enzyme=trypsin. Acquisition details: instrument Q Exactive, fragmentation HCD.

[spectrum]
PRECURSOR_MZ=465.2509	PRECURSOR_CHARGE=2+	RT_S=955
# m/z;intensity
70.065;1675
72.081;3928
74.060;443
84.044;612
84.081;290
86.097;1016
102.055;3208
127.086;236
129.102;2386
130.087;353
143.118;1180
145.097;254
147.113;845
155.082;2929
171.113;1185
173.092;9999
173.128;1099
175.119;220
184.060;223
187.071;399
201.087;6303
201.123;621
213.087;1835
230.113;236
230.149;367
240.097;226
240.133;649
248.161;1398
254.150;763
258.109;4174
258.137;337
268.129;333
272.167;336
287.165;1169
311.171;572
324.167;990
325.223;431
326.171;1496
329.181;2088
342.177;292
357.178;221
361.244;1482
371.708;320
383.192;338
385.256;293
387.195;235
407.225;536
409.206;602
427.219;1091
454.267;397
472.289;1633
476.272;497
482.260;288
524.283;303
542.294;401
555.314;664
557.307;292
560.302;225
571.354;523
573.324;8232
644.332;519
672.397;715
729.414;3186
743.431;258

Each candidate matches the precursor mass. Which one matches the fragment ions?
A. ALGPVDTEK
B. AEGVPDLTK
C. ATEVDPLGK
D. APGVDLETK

Answer: B (AEGVPDLTK). b and y ions matched in the spectrum: 1 for A, 11 for B, 2 for C and 2 for D.

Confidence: 99%
Identified fragments: 147.113 [y1] | 248.161 [y2] | 361.244 [y3] | 476.272 [y4] | 573.324 [y5] | 287.165 [y5++] | 672.397 [y6] | 729.414 [y7] | 201.087 [b2] | 258.109 [b3] | 357.178 [b4] | 129.102 [y1-H2O] | 130.087 [y1-NH3] | 230.149 [y2-H2O] | 555.314 [y5-H2O] | 240.097 [b3-H2O] | 173.092 [a2] | 230.113 [a3] | 329.181 [a4] | 187.071 [int. EG] | 213.087 [int. PD] | 254.150 [int. GVP] | 326.171 [int. PDL] | 383.192 [int. EGVP] | 427.219 [int. PDLT] | 70.065 [imm. P] | 72.081 [imm. V] | 74.060 [imm. T] | 84.044 [imm. E-H2O] | 84.081 [imm. K-NH3] | 86.097 [imm. L/I] | 102.055 [imm. E]